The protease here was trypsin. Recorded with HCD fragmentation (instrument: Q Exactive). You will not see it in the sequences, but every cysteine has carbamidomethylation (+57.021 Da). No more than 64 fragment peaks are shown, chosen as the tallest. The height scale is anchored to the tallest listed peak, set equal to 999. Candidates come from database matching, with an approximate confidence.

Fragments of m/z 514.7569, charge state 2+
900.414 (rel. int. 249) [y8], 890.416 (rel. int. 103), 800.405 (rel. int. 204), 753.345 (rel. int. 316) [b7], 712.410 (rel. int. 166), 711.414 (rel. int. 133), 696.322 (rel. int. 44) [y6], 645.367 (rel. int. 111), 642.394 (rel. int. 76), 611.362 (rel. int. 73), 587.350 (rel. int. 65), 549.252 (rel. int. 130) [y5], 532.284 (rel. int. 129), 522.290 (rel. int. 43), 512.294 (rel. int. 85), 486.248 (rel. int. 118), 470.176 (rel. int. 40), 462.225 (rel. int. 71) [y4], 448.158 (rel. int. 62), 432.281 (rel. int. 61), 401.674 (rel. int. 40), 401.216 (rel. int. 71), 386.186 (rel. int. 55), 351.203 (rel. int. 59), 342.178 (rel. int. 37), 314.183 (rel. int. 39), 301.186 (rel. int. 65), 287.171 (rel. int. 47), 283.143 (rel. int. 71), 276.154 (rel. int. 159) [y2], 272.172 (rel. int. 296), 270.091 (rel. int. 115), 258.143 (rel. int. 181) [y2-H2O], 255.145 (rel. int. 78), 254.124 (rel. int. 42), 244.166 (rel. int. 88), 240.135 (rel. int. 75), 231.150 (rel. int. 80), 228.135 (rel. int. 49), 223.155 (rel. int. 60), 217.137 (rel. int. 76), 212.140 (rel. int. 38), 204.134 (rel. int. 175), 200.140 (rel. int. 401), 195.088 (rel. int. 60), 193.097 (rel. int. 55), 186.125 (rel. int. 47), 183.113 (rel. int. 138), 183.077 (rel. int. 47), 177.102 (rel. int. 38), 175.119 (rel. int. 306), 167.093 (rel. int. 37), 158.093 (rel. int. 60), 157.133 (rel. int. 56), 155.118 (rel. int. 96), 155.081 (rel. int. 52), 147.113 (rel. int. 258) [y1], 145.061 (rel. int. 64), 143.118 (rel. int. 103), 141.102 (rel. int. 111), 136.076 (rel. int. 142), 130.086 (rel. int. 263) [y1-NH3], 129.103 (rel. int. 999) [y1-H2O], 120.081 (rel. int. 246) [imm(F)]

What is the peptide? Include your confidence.
KFGFSGEEK [0.99]

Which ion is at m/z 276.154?
The ion y2 accounts for m/z 276.154: the last 2 residues (EK), charge 1+.

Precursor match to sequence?
Since the calculated m/z is 514.7560, the error works out to +1.7 ppm.

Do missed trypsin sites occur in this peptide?
Yes; the enzyme missed 1, after K1.